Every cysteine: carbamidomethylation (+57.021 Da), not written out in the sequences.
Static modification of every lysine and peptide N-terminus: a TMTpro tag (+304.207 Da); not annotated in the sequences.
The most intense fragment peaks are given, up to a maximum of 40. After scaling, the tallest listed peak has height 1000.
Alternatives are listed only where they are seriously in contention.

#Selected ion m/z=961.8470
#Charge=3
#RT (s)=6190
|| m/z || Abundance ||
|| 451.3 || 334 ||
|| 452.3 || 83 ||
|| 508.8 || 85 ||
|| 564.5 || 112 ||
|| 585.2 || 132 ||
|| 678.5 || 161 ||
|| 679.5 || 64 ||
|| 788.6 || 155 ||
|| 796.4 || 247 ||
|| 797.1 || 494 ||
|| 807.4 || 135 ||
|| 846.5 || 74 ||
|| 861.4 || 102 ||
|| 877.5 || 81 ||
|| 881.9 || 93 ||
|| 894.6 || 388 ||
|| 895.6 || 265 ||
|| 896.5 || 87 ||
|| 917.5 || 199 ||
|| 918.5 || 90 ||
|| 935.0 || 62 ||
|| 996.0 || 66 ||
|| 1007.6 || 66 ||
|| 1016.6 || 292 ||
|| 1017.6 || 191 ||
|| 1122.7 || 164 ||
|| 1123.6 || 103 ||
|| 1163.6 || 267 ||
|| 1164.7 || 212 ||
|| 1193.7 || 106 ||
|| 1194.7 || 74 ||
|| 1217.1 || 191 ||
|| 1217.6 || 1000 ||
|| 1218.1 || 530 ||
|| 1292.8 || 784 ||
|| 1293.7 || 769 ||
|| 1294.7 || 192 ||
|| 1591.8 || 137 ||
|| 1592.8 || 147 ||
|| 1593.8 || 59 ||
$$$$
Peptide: IVDGVEVFEPDWADISENLK 0.99
Mods: only the fixed ones | Formula: C119[13C]14H205N25[15N]4O41 | Calculated monoisotopic mass: 2882.5199 Da | Precursor error: -0.2 ppm | Share of listed intensity explained: 80% | Bond coverage: 13 of 19 | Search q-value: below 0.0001 | Protein: Ferric iron ABC transporter, iron-binding protein (KY5_2996c, A0A291Q9A5) | Position in protein: 328-347 | Taxon: Streptomyces formicae | Order not fixed by the main ion series: I1-V5, P10-W12
Annotated peaks:
* 451.3 = y1+
* 564.5 = y2+
* 678.5 = y3+
* 807.4 = y4+
* 894.6 = y5+
* 1007.6 = y6+
* 1122.7 = y7+
* 1193.7 = y8+
* 1591.8 = y11+
* 796.4 = y11++
* 861.4 = y12++
* 935.0 = y13++
* 788.6 = b5+
* 917.5 = b6+
* 1016.6 = b7+
* 508.8 = b7++
* 1163.6 = b8+
* 1292.8 = b9+
* 881.9 = b13++
* 996.0 = b15++
* 1217.6 = b19++
* 877.5 = y5-NH3+
* 452.3 = y1+ iso1
* 679.5 = y3+ iso1
* 895.6 = y5+ iso1
* 918.5 = b6+ iso1
* 1017.6 = b7+ iso1
* 1123.6 = y7+ iso1
* 1164.7 = b8+ iso1
* 1194.7 = y8+ iso1
* 1293.7 = b9+ iso1
* 1592.8 = y11+ iso1

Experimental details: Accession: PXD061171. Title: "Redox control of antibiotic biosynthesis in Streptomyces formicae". This sample is of Streptomyces formicae origin. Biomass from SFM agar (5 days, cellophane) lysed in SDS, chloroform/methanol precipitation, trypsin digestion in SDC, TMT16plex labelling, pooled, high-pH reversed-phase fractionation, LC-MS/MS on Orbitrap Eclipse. Sample details: material: whole-cell biomass; medium: SFM agar; time: 5 days growth. The protease used was trypsin. These are CID spectra acquired on Orbitrap Eclipse. The fragment scans are low resolution (about ±0.5 m/z).